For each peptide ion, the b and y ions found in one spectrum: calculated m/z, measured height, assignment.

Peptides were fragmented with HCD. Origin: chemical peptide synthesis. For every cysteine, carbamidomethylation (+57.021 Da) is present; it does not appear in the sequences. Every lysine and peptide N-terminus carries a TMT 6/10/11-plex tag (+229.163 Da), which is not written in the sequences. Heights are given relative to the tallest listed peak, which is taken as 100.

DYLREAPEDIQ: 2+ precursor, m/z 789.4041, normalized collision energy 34
147.076 [11] y1
260.160 [2] y2
345.197 [8] b1
453.748 [4] b5²⁺
489.266 [4] b6²⁺
508.260 [2] b2
537.793 [2] b7²⁺
601.283 [3] y5
602.314 [8] b8²⁺
621.345 [2] b3
659.827 [100] b9²⁺
716.370 [8] b10²⁺
906.488 [1] b5
977.525 [2] b6
1233.611 [4] y10
1318.648 [5] b9

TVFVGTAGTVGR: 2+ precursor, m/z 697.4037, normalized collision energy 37
175.119 [45] y1
232.140 [12] y2
331.218 [100] b1
430.286 [76] b2
432.257 [5] y4
489.278 [14] y5
532.298 [4] y11²⁺
560.315 [19] y6
577.355 [99] b3
661.363 [15] y7
676.423 [52] b4
718.384 [74] y8
733.445 [39] b5
817.453 [58] y9
834.492 [38] b6
905.529 [22] b7
962.551 [27] b8
964.521 [91] y10
1063.599 [93] b9
1162.667 [4] b10

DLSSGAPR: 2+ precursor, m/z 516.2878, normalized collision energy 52
175.119 [76] y1
272.172 [28] y2
345.197 [100] b1
400.230 [4] y4
458.281 [31] b2
545.313 [23] b3
574.294 [8] y6
632.345 [31] b4
687.378 [31] y7
689.367 [39] b5

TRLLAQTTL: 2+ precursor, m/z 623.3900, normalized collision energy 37
132.102 [17] y1
233.150 [63] y2
331.218 [5] b1
334.197 [7] y3
357.247 [16] b4²⁺
392.766 [25] b5²⁺
456.795 [100] b6²⁺
462.256 [2] y4
487.319 [10] b2
507.319 [88] b7²⁺
557.843 [77] b8²⁺
600.403 [9] b3
713.487 [10] b4
784.524 [22] b5
912.583 [29] b6
915.562 [4] y8
1013.630 [11] b7
1114.678 [3] b8

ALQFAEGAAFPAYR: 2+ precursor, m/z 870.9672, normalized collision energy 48
175.119 [43] y1
301.207 [100] b1
338.182 [5] y2
409.219 [2] y3
414.291 [43] b2
506.272 [21] y4
542.350 [59] b3
653.341 [4] y5
689.418 [28] b4
724.378 [3] y6
760.456 [12] b5
852.436 [6] y8
889.498 [8] b6
946.520 [12] b7
1017.557 [5] b8
1199.584 [2] y11

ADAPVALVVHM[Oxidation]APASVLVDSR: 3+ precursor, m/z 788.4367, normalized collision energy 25
175.119 [8] y1
262.151 [62] y2
377.178 [4] y3
416.234 [8] b2
487.271 [8] b3
589.330 [4] y5
601.858 [62] b10²⁺
649.830 [58] y12²⁺
675.376 [73] b11²⁺
683.393 [4] b5
699.364 [27] y13²⁺
710.895 [100] b12²⁺
748.898 [4] y14²⁺
754.430 [27] b6
759.421 [8] b13²⁺
794.940 [8] b14²⁺
846.468 [4] y8
867.514 [27] b7
887.990 [8] b16²⁺
943.521 [73] y9
944.532 [31] b17²⁺
966.582 [35] b8
974.538 [12] y19²⁺
994.066 [12] b18²⁺
1014.558 [54] y10
1051.579 [62] b19²⁺
1065.651 [50] b9
1161.593 [31] y11
1298.652 [27] y12
1397.721 [8] y13

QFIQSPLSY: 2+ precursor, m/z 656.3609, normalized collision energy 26
182.081 [12] y1
269.113 [27] y2
358.229 [3] b1
479.250 [22] y4
505.297 [8] b2
566.282 [6] y5
618.381 [19] b3
746.440 [41] b4
833.472 [100] b5
1043.609 [38] b7
1130.641 [6] b8

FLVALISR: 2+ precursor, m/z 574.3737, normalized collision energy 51
175.119 [82] y1
262.151 [17] y2
375.235 [12] y3
377.239 [83] b1
488.319 [6] y4
490.323 [100] b2
559.356 [9] y5
589.391 [100] b3
658.425 [7] y6
660.428 [70] b4
771.509 [6] y7
773.512 [6] b5